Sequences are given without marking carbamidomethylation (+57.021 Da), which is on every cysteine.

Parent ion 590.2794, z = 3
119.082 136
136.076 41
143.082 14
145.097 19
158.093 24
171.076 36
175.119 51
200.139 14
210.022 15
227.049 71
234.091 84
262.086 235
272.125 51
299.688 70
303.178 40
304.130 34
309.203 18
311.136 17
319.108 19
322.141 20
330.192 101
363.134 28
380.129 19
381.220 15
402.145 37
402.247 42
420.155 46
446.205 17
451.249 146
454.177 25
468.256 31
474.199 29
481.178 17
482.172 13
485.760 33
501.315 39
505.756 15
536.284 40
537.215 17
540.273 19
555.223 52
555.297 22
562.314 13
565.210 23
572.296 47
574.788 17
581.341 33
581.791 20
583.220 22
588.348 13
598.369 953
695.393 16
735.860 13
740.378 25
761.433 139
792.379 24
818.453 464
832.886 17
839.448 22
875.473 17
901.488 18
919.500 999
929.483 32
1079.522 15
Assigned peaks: 468.256 (y4), 581.341 (y5), 574.788 (y10²⁺), 792.379 (y14²⁺), 158.093 (a2), 136.076 (Imm-Y)
Possible peptides: {"NANSAYHDEVSLPHSK": "highly likely"}
Molecular formula: C75H113N23O27; Precursor error: -0.7 ppm; Share of listed intensity explained: 4%; Backbone bonds with an ion: 4 of 15; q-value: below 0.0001; From protein: Small ribosomal subunit protein uS8 (rpsH, P9WH27); Position in protein: 16-31; Measured neutral mass: 1767.816 Da; Residues the ladder does not order: N1-A2, N3-Y6, H7-S11, P13-K16

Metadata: The sample was sourced from Mycobacterium tuberculosis H37Rv. Digestion was done with trypsin. Measured on Orbitrap Eclipse.